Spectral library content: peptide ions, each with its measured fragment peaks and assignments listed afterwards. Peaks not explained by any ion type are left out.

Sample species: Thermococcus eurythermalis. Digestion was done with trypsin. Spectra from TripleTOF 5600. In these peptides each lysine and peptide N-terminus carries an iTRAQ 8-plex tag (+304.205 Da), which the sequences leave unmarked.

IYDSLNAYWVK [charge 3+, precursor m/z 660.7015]
136.07, 0.85 imm Y
390.30, 0.20 a(1)
418.29, 1.00 b(1)
451.32, 0.95 y(1)
581.36, 0.29 b(2)
696.38, 0.57 b(3)
736.47, 0.35 y(3)
783.43, 0.34 b(4)
878.48, 0.14 b(5)-H2O
896.52, 0.30 b(5)
899.53, 0.15 y(4)
982.56, 0.10 a(6)
1010.56, 0.20 b(6)
1081.59, 0.14 b(7)
Assignment confidence: 99%

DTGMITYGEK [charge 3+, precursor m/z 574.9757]
104.05, 0.06 imm M
136.08, 0.51 imm Y
237.12, 0.22 int. TY-CO
265.12, 0.06 int. TY
305.21, 0.11 tag ion
420.24, 0.25 b(1)
451.32, 0.36 y(1)
521.29, 0.09 b(2)
560.30, 0.07 b(3)-H2O
578.30, 1.00 b(3)
580.36, 0.11 y(2)
637.38, 0.50 y(3)
681.35, 0.32 a(4)
691.34, 0.05 b(4)-H2O
709.34, 0.55 b(4)
800.45, 0.10 y(4)
822.44, 0.16 b(5)
901.48, 0.06 y(5)
905.49, 0.04 b(6)-H2O
923.47, 0.05 b(6)
Assignment confidence: 99%

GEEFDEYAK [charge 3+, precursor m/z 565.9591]
102.05, 0.06 imm E
136.07, 1.00 imm Y
305.21, 0.08 tag ion
362.23, 0.12 b(1)
451.32, 0.52 y(1)
463.28, 0.06 a(2)
491.27, 0.19 b(2)
522.35, 0.22 y(2)
592.31, 0.06 a(3)
620.32, 0.28 b(3)
685.41, 0.07 y(3)
882.41, 0.28 b(5)
1011.45, 0.12 b(6)
Assignment confidence: 99%

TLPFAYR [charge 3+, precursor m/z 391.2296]
136.07, 0.83 imm Y
158.09, 0.24 y(1)-NH3
175.12, 0.60 y(1)
305.21, 0.20 tag ion
321.15, 0.44 y(2)-NH3
338.18, 0.10 y(2)
406.26, 0.53 b(1)
409.22, 0.76 y(3)
501.33, 0.09 b(2)-H2O
519.35, 0.15 b(2)
556.29, 1.00 y(4)
636.32, 0.08 y(5)-NH3
653.34, 0.86 y(5)
Assignment confidence: 99%